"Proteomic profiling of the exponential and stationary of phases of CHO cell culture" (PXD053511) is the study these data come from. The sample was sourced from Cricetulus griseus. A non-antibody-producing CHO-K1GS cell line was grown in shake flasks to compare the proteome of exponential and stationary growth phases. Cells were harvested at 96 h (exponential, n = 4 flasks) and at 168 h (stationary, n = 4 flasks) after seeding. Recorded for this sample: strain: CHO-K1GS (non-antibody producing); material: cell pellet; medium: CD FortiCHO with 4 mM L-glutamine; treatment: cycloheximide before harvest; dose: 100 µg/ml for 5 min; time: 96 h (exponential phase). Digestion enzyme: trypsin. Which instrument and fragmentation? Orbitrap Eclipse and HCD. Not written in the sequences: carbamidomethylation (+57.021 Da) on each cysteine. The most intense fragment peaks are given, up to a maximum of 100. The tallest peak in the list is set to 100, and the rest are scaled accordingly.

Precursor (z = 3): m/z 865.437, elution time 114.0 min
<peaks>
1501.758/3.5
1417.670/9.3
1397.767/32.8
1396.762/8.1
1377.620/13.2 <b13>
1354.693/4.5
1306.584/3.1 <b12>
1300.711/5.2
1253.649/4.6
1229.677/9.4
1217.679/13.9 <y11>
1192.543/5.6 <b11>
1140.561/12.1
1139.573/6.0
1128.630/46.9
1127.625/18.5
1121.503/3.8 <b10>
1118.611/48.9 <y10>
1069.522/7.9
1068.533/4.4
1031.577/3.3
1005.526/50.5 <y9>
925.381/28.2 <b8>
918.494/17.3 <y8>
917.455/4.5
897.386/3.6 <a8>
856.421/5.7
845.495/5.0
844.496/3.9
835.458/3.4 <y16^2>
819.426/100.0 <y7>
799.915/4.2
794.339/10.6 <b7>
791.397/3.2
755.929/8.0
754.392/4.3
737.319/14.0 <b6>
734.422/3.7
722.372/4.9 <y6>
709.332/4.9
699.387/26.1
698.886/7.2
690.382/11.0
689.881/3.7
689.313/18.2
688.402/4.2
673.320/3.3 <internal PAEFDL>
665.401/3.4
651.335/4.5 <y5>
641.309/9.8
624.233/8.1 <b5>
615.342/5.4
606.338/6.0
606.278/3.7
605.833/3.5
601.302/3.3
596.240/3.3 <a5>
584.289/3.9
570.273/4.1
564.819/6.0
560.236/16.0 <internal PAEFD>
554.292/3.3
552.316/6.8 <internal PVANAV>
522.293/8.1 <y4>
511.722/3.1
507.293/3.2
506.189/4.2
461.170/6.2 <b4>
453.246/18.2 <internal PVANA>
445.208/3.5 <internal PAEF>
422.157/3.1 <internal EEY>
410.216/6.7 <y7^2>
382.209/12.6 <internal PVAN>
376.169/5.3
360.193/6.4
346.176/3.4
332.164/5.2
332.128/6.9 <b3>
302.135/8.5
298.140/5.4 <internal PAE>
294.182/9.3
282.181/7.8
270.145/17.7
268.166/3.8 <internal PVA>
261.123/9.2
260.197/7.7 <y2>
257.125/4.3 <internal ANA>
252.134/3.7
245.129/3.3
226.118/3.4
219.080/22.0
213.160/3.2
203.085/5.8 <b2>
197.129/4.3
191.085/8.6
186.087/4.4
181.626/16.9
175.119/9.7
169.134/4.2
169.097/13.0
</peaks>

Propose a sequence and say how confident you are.
MAEEYLGMPVANAVISVPAEFDLK
Certainty: almost certain
Also possible: none

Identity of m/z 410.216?
The ion y7^2 accounts for m/z 410.216: the last 7 residues (PAEFDLK), charge 2+.

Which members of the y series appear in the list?
y2, y4, y5, y6, y7, y8, y9, y10, y11 and y16.

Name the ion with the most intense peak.
The annotation at m/z 819.426 is y7, which stands for the last 7 residues (PAEFDLK), charge 1+.